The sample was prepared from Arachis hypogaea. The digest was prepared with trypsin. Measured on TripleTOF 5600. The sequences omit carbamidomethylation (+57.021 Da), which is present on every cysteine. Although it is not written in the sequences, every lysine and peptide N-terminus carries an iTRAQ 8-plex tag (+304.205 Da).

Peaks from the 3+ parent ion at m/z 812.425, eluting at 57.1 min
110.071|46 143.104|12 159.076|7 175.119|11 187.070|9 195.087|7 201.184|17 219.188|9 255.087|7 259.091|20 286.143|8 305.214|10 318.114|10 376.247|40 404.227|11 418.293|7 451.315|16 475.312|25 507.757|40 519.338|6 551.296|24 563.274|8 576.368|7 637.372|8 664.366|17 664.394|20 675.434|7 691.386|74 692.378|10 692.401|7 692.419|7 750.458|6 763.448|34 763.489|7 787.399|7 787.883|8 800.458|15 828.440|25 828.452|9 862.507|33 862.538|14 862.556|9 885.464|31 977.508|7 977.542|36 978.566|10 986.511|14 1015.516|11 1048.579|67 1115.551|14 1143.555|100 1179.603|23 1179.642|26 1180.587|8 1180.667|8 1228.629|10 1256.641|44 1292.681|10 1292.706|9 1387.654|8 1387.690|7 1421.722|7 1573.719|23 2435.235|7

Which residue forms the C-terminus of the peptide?
R = arginine.

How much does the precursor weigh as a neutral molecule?
Taking the proton mass 1.00728 off the m/z and then multiplying by 3 gives 2434.253 Da.

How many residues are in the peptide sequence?
Its length is 20 residues.

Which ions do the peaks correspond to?
175.119 (y1 +R) | 404.227 (y4 +ATG) | 551.296 (y5 +F) | 664.366 (y6 +L) | 763.448 (y7 +V) | 862.507 (y8 +V) | 977.542 (y9 +D) | 1048.579 (y10 +A) | 1179.603 (y11 +M) | 1292.706 (y12 +L) | 1421.722 (y13 +E) | 376.247 (b1 +A) | 475.312 (b2 +V) | 576.368 (b3 +T) | 691.386 (b4 +D) | 828.452 (b5 +H) | 885.464 (b6 +G) | 507.757 (b7 2+ +E) | 1143.555 (b8 +E) | 1256.641 (b9 +L) | 1387.690 (b10 +M) | 1573.719 (b12 +AD) | 563.274 (b8-H2O 2+) | 800.458 (a5) | 2435.235 (parent) | 159.076 (internal TG) | 187.070 (internal GE) | 195.087 (internal HG) | 259.091 (internal EE) | 318.114 (internal MAD) | 110.071 (imm(H)) | 305.214 (intact tag)

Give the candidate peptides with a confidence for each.
AVTDHGEELMADVVLFATGR - confident, 99%

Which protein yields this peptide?
Glutathione reductase (Ahy_A05g021745, A0A445CYF4), residues 277 to 296.